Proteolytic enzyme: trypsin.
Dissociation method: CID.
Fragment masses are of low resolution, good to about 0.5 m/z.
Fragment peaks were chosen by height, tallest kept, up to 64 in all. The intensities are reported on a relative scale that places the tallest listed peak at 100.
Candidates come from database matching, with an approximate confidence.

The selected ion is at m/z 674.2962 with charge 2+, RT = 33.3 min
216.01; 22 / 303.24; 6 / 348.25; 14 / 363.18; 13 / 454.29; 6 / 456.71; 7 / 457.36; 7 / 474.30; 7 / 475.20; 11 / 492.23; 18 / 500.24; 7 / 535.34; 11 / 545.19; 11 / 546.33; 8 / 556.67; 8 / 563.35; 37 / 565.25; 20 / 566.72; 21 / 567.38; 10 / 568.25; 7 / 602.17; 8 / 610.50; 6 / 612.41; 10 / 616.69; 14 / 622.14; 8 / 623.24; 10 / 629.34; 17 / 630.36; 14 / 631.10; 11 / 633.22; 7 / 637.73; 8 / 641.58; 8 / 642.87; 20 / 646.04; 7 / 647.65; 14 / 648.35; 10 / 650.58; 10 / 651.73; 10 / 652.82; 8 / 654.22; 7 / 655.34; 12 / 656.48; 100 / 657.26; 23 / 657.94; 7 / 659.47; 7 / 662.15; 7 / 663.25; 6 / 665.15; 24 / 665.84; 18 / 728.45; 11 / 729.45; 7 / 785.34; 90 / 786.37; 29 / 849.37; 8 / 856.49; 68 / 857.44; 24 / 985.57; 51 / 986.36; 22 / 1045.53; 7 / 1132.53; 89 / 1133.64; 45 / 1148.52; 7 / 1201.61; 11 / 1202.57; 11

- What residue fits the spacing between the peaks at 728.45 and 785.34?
  The spacing comes out at 56.89. That corresponds to glycine (G), residue mass 57.02.

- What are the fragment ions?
    216.01 b2
  303.24 y3
  363.18 b3
  474.30 b4-H2O
  475.20 b4-NH3
  492.23 b4
  535.34 a5
  545.19 b5-H2O
  563.35 b5
  565.25 y5
  566.72 y10^2
  602.17 b6-H2O
  665.15 parent-H2O^2
  728.45 y6
  785.34 y7
  786.37 y7 iso1
  856.49 y8
  857.44 y8 iso1
  985.57 y9
  1045.53 b9
  1132.53 y10
  1133.64 y10 iso1
  1201.61 b11
  1202.57 b11 iso1

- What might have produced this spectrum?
  SQFEAGYM(+15.99)DGVK [very strong]

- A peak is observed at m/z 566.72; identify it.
  For m/z 566.72, the assignment is y10^2: the last 10 residues (FEAGYMDGVK), charge 2+.